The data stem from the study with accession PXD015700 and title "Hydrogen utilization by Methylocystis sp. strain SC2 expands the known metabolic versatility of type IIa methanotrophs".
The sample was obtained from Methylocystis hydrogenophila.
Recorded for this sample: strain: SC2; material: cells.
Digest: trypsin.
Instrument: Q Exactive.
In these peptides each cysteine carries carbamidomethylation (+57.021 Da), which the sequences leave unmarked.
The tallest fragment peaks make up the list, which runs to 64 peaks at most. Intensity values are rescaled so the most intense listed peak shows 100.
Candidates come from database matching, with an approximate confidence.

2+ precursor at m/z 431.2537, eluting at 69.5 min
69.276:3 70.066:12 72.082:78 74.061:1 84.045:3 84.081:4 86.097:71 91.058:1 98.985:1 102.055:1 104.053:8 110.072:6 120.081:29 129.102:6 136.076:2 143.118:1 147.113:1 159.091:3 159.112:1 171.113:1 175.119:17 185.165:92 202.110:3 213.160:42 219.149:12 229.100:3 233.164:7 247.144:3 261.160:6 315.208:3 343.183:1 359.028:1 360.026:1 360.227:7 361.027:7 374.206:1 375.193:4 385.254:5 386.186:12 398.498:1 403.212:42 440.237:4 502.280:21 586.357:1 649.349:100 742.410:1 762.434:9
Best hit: VLFVPMR (confident, 98%)
Calculated monoisotopic mass: 860.4942 Da | Backbone bonds with an ion: 5 of 6 | Protein match: ABC transporter ATP-binding protein/permease (EHO51_00015, A0A3G8M9E7) | Location: 445-451 | Observed mass: 860.493 Da | Stretches of unproven order: P5-M6
Interpreted peaks: 70.066 is imm. P, 72.082 is imm. V, 86.097 is imm. L/I, 104.053 is imm. M, 120.081 is imm. F, 175.119 is y1, 185.165 is a2, 213.160 is b2, 219.149 is int. FV-CO, 229.100 is int. PM, 233.164 is int. LF-CO, 247.144 is int. FV, 261.160 is int. LF, 360.227 is b3, 386.186 is y3-NH3, 403.212 is y3, 502.280 is y4, 649.349 is y5, 762.434 is y6